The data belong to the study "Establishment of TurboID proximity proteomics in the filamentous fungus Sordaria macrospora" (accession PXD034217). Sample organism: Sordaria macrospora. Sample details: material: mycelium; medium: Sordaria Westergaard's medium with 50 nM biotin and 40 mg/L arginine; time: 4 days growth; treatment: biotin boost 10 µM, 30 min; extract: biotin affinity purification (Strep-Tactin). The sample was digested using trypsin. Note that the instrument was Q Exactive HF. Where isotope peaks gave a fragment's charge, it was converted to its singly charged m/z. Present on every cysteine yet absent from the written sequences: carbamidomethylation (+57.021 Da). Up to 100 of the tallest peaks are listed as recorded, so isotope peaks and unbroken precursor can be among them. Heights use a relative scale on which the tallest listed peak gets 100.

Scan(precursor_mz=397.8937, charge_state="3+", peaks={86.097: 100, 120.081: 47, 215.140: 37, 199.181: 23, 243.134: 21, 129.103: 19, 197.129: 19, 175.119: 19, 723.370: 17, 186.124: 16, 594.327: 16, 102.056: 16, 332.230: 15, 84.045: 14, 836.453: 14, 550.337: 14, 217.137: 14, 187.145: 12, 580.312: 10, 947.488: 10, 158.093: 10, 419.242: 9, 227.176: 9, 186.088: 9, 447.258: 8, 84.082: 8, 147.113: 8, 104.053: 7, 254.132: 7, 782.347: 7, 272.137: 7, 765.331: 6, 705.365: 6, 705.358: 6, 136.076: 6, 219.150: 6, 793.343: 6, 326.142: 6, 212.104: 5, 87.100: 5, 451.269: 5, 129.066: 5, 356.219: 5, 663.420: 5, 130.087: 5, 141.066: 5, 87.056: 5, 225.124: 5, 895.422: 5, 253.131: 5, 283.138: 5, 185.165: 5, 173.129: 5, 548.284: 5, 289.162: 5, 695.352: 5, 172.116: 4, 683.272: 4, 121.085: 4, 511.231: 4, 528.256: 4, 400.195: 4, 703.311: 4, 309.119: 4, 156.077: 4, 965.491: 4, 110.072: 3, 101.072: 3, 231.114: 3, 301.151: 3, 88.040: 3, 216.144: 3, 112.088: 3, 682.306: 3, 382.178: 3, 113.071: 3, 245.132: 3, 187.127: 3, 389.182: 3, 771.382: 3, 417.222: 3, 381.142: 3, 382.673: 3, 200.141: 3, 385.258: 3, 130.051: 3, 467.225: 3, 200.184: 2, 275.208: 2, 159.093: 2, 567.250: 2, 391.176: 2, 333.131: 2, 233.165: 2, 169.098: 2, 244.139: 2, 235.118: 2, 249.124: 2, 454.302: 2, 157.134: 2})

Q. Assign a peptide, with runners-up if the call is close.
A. ILEIEFDGKK (prob. 0.99)

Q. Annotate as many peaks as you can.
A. 84.045 (E-H2O immonium), 84.082 (K-NH3 immonium), 86.097 (L/I immonium), 87.100 (L/I immonium isotope), 88.040 (D immonium), 102.056 (E immonium), 120.081 (F immonium), 121.085 (F immonium isotope), 129.103 (y1-H2O), 130.087 (y1-NH3), 147.113 (y1), 199.181 (a2), 200.184 (a2 isotope), 227.176 (b2), 275.208 (y2), 301.151 (int(DGK)), 332.230 (y3), 356.219 (b3), 447.258 (y4), 594.327 (y5), 705.358 (y6-H2O), 723.370 (y6), 836.453 (y7), 947.488 (y8-H2O), 965.491 (y8)

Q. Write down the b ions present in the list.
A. b2 and b3.

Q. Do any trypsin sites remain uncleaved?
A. Total missed: 1 (after K9).